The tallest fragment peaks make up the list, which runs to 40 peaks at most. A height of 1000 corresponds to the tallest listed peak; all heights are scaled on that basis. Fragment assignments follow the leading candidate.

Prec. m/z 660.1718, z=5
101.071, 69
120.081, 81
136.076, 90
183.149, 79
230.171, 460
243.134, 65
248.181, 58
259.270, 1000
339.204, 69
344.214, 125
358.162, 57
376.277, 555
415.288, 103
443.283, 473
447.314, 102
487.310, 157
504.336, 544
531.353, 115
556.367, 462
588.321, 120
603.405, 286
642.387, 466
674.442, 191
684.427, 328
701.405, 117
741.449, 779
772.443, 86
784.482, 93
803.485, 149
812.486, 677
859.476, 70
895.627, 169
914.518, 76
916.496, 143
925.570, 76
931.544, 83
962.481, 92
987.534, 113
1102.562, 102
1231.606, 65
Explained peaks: 376.277: y1+ +K(+229.16), 504.336: y2+ +Q, 603.405: y3+ +V, 674.442: y4+ +A, 803.485: y5+ +E, 931.544: y6+ +Q, 344.214: b1+ +(+229.16)-N, 443.283: b2+ +V, 556.367: b3+ +I, 684.427: b4+ +Q, 741.449: b5+ +G, 812.486: b6+ +A, 925.570: b7+ +L, 487.310: y2-NH3+, 914.518: y6-NH3+, 415.288: a2+, 243.134: internal LE, 339.204: internal PLQ, 358.162: internal LED, 588.321: internal K(+229.16)DD, 701.405: internal LK(+229.16)DD, 101.071: Imm-Q, 230.171: tag ion
Peptide matches:
1. (+229.16)-NVIQGALEDAGSALK(+229.16)DDPLQEAVQK(+229.16) (prob. 99%)
Elemental formula: C135[13C]12H245N34[15N]3O47; Mass error: -0.2 ppm; Explained intensity: 67%; Backbone bonds with an ion: 13 of 24

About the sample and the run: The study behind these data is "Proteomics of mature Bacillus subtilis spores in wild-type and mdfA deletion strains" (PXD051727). The analysed material came from Bacillus subtilis PY79. The sample: strain: PY79; material: mature spores; extract: high pH reversed-phase peptide fraction; fraction: 4. The digest was prepared with trypsin. MS instrument: Orbitrap Fusion.